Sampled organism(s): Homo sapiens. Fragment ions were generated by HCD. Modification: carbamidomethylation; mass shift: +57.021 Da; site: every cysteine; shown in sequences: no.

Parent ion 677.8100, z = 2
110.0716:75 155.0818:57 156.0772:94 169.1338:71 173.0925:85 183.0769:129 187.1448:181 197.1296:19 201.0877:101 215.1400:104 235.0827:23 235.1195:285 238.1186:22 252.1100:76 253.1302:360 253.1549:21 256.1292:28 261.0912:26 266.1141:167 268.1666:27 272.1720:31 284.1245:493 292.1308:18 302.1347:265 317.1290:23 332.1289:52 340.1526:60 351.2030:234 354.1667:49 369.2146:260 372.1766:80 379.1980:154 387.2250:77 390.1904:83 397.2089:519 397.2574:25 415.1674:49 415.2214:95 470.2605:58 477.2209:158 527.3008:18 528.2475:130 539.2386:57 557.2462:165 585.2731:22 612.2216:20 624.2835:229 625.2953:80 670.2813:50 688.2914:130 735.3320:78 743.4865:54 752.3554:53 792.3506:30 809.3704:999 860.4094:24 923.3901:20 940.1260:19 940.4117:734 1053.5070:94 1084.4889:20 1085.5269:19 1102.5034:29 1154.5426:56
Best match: EATIMGQFSHPH, probability 0.90
Modifications: none
Formula: C59H87N17O18S
Mass error: -6.0 ppm
Protein: Ephrin type-A receptor 1 (EPHA1, P21709)
Measured neutral mass: 1353.605 Da
Residues the ladder does not order: E1-A2
Peak annotations: 110.0716 is H immonium; 156.0772 is y1; 173.0925 is a2; 183.0769 is b2-H2O; 187.1448 is int TI-CO; 197.1296 is int TI-H2O; 201.0877 is b2; 215.1400 is int TI; 235.1195 is y2-H2O; 253.1302 is y2; 284.1245 is b3-H2O; 302.1347 is b3; 317.1290 is int MGQ; 372.1766 is y3-H2O; 387.2250 is a4; 390.1904 is y3; 397.2089 is b4-H2O; 415.2214 is b4; 477.2209 is y4; 528.2475 is b5-H2O; 585.2731 is b6-H2O; 624.2835 is y5; 735.3320 is y6-NH3; 752.3554 is y6; 792.3506 is y7-NH3; 809.3704 is y7; 860.4094 is b8-H2O; 923.3901 is y8-NH3; 940.4117 is y8; 1053.5070 is y9; 1084.4889 is b10-H2O; 1102.5034 is b10; 1154.5426 is y10